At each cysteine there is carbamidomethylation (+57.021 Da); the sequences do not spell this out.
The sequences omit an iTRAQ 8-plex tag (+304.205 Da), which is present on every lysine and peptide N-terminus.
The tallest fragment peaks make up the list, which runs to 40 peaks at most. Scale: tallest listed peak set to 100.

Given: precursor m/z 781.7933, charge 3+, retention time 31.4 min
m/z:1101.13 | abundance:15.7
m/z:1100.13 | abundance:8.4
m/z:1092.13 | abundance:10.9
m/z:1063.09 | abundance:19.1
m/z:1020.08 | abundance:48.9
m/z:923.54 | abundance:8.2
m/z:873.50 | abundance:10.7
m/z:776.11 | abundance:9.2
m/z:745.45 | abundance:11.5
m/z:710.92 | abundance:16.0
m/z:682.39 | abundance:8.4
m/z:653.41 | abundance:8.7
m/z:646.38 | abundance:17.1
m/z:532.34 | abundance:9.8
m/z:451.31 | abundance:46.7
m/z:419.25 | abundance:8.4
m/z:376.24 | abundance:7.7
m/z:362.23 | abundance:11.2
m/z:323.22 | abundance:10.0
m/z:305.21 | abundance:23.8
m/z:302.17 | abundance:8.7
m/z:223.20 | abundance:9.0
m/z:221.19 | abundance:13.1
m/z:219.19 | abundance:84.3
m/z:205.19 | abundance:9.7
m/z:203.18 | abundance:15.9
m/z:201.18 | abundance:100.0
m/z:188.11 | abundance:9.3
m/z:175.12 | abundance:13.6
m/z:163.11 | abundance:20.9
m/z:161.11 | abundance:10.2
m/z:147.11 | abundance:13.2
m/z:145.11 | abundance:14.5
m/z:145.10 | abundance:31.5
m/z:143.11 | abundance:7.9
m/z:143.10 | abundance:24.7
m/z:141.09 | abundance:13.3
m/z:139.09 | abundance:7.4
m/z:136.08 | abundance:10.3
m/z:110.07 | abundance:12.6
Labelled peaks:
451.31  y1
923.54  y5
362.23  b1
419.25  b2
532.34  b3
646.38  b4
745.45  b5
873.50  b6
653.41  b7(2+)
710.92  b8(2+)
776.11  precursor-NH3(3+)
305.21  whole tag
Peptide: GGLNVQKDEETLK - confident
Mods: only the fixed ones
Molecular formula: C81[13C]21H175N26[15N]3O32
Precursor mass error: +0.3 ppm
Share of listed intensity explained: 24%
Cleavages seen: 9 of 12
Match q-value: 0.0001
Neutral mass: 2342.358 Da
Termini: one end was not made by the enzyme
Residues the ladder does not order: E9-L12

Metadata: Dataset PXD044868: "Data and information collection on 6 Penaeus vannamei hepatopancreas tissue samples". Sampled organism(s): Penaeus vannamei. Sample details: material: hepatopancreas; treatment: white spot syndrome virus infection; time: 12 h post infection. The digestion used trypsin. Spectra were acquired on Q Exactive HF.